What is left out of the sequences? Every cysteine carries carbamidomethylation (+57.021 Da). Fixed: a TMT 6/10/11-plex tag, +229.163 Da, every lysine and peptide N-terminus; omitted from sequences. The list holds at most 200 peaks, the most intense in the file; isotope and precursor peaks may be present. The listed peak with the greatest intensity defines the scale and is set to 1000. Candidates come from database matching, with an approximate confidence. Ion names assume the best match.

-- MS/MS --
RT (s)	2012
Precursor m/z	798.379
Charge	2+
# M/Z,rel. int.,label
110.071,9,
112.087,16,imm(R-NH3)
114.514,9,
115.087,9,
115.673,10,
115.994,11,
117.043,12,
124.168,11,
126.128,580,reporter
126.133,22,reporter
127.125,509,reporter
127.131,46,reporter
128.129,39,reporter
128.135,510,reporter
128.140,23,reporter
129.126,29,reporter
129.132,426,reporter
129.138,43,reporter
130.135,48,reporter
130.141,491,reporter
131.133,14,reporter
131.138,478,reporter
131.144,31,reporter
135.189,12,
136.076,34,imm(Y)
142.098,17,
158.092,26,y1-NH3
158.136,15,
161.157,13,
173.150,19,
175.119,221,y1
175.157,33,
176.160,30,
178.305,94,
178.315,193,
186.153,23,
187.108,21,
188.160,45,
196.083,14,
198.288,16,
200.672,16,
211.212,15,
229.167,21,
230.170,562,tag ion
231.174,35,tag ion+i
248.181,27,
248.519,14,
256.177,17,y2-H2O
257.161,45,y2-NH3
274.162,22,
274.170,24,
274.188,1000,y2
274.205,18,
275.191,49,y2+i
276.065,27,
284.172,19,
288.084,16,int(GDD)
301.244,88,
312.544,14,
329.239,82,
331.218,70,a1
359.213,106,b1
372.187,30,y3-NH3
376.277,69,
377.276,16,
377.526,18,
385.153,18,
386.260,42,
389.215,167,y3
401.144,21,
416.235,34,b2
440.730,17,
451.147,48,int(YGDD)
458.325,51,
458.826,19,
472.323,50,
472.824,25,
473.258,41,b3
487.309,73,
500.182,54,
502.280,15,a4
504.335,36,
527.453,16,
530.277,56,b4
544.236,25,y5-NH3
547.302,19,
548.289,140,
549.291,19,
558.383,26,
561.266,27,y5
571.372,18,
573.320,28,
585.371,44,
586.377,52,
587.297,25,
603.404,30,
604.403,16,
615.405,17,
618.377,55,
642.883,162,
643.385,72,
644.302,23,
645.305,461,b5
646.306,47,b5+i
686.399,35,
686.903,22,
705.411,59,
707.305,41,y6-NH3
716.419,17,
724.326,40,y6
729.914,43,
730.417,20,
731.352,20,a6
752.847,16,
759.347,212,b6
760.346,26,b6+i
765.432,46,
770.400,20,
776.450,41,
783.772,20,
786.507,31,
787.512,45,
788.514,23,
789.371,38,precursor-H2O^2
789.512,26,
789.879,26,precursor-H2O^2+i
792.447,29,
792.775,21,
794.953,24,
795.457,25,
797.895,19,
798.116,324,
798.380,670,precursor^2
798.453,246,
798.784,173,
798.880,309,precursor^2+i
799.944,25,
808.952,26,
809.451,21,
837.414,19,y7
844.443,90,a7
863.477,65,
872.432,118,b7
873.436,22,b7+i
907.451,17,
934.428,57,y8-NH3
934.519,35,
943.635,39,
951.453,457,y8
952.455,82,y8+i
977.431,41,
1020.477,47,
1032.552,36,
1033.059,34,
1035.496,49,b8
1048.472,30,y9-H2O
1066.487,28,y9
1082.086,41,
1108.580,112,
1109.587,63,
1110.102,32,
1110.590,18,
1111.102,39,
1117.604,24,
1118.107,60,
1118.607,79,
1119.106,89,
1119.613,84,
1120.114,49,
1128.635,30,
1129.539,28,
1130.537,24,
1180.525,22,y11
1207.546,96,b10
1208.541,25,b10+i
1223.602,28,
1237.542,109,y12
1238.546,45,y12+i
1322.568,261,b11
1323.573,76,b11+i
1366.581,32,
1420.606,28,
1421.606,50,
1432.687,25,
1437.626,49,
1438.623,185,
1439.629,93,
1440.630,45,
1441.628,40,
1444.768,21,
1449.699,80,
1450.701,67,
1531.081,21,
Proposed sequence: EGGGN(deam)NIYGDDVR - firm, 99%
Chemical formula: C63[13C]4H103N18[15N]O26
Theoretical neutral mass: 1594.7426 Da
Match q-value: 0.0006
Neutral mass: 1594.743 Da
Order taken from the database: G9-D10

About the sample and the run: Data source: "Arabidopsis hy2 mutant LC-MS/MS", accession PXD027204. Sample: Arabidopsis thaliana. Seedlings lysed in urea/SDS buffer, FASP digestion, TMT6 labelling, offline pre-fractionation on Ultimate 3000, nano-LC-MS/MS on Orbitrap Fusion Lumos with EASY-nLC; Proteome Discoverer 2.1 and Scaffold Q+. Recorded for this sample: strain: Col-4; material: seedlings; genotype: wild type; medium: half-strength Murashige and Skoog, 1% sucrose, agar; fraction: 5. The proteins underwent trypsin digestion. Measured on Orbitrap Fusion Lumos (HCD).